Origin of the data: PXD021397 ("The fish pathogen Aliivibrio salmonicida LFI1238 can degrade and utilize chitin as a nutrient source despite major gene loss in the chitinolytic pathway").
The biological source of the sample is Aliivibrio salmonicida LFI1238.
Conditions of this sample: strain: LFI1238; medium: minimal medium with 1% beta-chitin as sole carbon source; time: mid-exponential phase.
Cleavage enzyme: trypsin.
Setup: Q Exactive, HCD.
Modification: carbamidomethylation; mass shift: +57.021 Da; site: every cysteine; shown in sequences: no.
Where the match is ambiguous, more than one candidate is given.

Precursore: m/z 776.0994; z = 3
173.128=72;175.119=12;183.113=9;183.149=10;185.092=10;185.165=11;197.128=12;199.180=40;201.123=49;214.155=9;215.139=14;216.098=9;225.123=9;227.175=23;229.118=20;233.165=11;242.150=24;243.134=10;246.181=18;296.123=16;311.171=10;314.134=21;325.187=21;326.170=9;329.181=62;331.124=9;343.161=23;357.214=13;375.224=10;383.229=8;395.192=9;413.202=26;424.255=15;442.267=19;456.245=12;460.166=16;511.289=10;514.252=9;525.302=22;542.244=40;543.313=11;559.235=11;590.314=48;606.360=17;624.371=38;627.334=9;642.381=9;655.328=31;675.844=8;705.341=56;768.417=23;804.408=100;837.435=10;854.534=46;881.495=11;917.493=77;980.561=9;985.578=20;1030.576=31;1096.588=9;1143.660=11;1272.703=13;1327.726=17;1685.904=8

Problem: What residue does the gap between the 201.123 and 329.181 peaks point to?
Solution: They sit 128.058 apart, and that matches glutamine (Q) (residue mass 128.059).

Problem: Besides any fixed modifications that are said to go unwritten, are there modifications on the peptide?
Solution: Nope.

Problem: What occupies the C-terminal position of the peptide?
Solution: K, that is, lysine.

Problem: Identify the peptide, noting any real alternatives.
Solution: SIQLTVPSEVELLLVDSQEVK
Assignment confidence: secure
Next best: none

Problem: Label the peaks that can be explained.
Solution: y2+ = 246.181; y3+ = 375.224; y5+ = 590.314; y6+ = 705.341; y7+ = 804.408; y8+ = 917.493; y9+ = 1030.576; y10+ = 1143.660; y11+ = 1272.703; b2+ = 201.123; b3+ = 329.181; b4+ = 442.267; b5+ = 543.313; b6+ = 642.381; y3-H2O+ = 357.214; b2-H2O+ = 183.113; b3-H2O+ = 311.171; b4-H2O+ = 424.255; b5-H2O+ = 525.302; b6-H2O+ = 624.371; a2+ = 173.128; PS internal = 185.092; VP internal = 197.128; LL-CO internal = 199.180; IQ-CO internal = 214.155; LT internal = 215.139; SQ internal = 216.098; EL-H2O internal = 225.123; LL internal = 227.175; EV internal = 229.118; IQ internal = 242.150; EL internal = 243.134; PSE-H2O internal = 296.123; PSE internal = 314.134; DSQ internal = 331.124; VPSE internal = 413.202; DSQE internal = 460.166; PSEVE internal = 542.244; PSEVEL internal = 655.328

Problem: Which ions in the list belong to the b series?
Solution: b2, b3, b4, b5 and b6.

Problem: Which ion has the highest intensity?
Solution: The signal at m/z 804.408 corresponds to y7+, namely the last 7 residues (VDSQEVK), charge 1+.